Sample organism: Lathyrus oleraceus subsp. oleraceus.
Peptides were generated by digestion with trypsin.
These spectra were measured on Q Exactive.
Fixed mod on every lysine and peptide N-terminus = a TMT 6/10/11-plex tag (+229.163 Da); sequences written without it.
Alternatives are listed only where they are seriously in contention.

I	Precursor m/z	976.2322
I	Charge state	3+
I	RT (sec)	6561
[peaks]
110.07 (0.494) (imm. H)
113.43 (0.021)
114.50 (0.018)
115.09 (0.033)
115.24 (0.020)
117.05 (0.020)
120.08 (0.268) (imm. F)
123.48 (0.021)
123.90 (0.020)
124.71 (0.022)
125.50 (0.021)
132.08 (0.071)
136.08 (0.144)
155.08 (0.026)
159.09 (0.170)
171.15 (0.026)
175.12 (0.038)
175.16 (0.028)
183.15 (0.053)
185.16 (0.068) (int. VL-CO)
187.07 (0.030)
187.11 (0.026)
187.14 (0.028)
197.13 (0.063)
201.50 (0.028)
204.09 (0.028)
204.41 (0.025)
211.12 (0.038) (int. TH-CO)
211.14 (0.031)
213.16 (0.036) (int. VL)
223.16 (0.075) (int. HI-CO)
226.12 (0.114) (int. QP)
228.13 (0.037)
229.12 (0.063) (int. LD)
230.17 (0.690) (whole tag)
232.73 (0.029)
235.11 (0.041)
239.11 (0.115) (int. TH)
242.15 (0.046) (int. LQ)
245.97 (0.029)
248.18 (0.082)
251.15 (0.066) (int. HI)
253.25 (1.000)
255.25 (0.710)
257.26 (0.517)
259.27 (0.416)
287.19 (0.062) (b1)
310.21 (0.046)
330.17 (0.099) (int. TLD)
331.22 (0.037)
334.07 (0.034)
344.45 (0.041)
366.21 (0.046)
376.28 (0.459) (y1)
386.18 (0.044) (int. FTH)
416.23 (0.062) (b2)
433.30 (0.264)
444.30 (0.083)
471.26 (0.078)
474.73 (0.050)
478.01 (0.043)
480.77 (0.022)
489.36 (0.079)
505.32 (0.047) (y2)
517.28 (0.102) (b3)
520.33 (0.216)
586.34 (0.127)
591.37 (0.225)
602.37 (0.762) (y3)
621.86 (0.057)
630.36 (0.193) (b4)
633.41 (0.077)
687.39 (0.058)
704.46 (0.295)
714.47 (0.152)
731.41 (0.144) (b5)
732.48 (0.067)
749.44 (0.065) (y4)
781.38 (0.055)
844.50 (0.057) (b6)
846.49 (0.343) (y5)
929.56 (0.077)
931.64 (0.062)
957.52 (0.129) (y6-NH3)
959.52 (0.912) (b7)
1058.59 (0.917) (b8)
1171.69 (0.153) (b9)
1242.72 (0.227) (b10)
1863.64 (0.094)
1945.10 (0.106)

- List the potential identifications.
  GETLTLDVLAVFTHILQPFPEK, 0.99